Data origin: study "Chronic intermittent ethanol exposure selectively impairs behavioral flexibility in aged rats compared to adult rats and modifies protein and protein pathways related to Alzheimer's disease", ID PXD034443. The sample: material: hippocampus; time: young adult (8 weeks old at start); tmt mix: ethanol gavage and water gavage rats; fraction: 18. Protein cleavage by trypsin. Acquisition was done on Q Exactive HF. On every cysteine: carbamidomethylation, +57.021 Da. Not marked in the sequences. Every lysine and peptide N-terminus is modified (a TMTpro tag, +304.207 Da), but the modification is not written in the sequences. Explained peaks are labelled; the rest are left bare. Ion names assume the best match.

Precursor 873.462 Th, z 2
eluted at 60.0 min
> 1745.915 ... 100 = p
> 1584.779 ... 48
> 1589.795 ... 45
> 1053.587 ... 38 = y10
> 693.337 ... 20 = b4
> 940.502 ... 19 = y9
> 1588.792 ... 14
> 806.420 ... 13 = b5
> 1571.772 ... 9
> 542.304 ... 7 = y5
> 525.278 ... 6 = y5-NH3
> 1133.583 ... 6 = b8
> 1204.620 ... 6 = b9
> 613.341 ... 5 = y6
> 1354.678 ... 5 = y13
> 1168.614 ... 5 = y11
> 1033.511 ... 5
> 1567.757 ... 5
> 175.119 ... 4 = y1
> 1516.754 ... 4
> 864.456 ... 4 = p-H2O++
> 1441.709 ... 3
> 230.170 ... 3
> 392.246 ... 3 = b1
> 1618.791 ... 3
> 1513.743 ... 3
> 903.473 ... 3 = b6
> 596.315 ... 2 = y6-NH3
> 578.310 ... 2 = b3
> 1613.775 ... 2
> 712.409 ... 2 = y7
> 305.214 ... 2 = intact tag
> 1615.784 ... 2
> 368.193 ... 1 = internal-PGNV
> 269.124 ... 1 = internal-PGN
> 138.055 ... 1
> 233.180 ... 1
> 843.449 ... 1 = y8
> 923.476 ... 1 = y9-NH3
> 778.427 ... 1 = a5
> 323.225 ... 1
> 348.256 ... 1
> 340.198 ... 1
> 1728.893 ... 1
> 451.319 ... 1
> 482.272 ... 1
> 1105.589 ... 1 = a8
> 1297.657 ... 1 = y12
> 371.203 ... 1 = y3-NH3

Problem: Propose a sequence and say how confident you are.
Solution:
- SGEDLPMVAPGNVR - 0.99

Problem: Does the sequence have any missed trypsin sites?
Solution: None were missed.

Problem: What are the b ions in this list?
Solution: b1, b3, b4, b5, b6, b8 and b9.

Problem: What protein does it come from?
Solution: Neuronal cell adhesion molecule (Nrcam, P97686), residues 840 to 853 (other genes whose proteins hold it: 4).